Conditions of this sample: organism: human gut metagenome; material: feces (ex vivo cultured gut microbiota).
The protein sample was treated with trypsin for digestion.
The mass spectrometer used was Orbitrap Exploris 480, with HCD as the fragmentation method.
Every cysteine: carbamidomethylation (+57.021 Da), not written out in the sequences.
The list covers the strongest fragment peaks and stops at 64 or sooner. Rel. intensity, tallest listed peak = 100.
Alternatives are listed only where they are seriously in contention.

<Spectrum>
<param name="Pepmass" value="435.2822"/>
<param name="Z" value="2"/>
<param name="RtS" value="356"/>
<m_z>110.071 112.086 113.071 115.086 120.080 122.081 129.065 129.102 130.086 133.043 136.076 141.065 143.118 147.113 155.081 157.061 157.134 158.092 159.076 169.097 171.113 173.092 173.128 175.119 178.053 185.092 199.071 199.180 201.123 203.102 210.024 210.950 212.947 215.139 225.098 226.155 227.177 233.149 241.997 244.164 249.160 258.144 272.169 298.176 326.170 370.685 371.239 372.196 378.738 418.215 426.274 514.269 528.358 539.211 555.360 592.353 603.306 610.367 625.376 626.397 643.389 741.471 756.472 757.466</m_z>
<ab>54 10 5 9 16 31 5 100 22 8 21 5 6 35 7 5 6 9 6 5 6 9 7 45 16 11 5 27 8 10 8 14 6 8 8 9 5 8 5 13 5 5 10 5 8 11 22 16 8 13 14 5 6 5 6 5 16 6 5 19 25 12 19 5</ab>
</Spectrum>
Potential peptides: {"LLDRKPK": "very strong, 98%"}
Molecular formula: C39H72N12O10 | Calculated mass: 868.5494 Da | Mass error: +0.5 ppm | Explained intensity: 37% | Cleavages seen: 5 of 6 | Order not fixed by the main ion series: R4-K5
Fragment ions: y1 (147.113), y2 (244.164), y4 (528.358), y5 (643.389), y6 (756.472), y6++ (378.738), b2 (227.177), b5 (626.397), y1-H2O (129.102), y1-NH3 (130.086), y2-H2O (226.155), y5-H2O (625.376), a2 (199.180), prec-H2O++ (426.274), imm R-NH3 (112.086)